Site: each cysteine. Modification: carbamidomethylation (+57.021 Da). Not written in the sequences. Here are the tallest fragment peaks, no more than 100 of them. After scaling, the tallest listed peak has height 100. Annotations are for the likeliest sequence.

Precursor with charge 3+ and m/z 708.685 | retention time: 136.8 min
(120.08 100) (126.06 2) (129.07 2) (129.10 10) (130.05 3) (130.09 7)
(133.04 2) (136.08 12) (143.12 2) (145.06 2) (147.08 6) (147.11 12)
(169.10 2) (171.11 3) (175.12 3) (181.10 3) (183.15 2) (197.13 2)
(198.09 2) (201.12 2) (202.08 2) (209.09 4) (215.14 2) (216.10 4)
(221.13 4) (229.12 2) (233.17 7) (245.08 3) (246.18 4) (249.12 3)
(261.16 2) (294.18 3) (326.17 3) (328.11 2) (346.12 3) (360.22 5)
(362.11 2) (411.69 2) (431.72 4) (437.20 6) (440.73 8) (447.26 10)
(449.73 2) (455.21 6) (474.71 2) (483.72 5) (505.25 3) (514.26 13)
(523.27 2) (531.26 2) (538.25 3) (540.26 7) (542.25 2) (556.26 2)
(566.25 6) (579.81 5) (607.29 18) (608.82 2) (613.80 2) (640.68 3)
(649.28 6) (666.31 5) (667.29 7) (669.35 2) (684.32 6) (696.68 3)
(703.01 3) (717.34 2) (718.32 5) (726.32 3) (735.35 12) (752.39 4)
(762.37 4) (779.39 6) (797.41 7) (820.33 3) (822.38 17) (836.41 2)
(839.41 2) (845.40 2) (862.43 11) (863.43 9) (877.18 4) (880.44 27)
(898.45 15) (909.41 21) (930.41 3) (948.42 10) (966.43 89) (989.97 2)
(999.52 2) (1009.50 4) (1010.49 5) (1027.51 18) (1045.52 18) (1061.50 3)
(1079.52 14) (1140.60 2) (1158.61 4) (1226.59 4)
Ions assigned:
120.08  F immonium
129.10  y1-H2O
130.09  y1-NH3
133.04  C(cam) immonium
143.12  internal IG-CO
145.06  internal GS
147.11  y1
171.11  internal IG
197.13  internal TL-H2O
198.09  internal SQ-H2O
201.12  internal ID-CO
202.08  internal SN
209.09  b2-NH3
215.14  internal TL
216.10  internal SQ
221.13  internal TF-CO
229.12  internal ID
233.17  internal FI-CO
245.08  internal DE
246.18  y2
249.12  internal TF
261.16  internal FI
326.17  internal PID
328.11  internal DET-H2O
346.12  internal DET
360.22  y3
362.11  internal CSN
411.69  y7 2+
437.20  b4-NH3
447.26  y4
455.21  y8 2+
474.71  y9-H2O 2+
483.72  y9 2+
531.26  y10-H2O 2+
540.26  y10 2+
556.26  internal PIDET
566.25  b5-NH3
607.29  y5
613.80  y11 2+
666.31  b6-H2O
667.29  b6-NH3
669.35  internal PIDETL
684.32  b6
703.01  precursor-NH3 3+
717.34  y6-H2O
718.32  y6-NH3
735.35  y6
779.39  b7-H2O
797.41  b7
822.38  y7
880.44  b8-H2O
898.45  b8
909.41  y8
948.42  y9-H2O
966.43  y9
1027.51  b9-H2O
1045.52  b9
1061.50  y10-H2O
1079.52  y10
1140.60  b10-H2O
1158.61  b10
1226.59  y11
Call: QPIDETLTFIGSSQCSNVK
Match confidence: very high
Modified residues: only the fixed ones
Molecular formula: C90H146N24O33S
Monoisotopic mass: 2123.0205 Da
Matched intensity: 79%
Backbone bonds with an ion: 13 of 18
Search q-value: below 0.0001
Protein match: Lipase domain-containing protein (A0A8R1WJH7)
Location: 40-58
Species: Bombyx mori
Observed mass: 2123.033 Da

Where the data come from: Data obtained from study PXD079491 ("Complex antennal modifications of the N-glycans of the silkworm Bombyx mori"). Material from Bombyx mori was analysed. Recorded for this sample: extract: HILIC glycopeptide enrichment, trypsin in-solution digest. Protease for the digest: trypsin. Note that the data were acquired on Q Exactive HF with HCD fragmentation.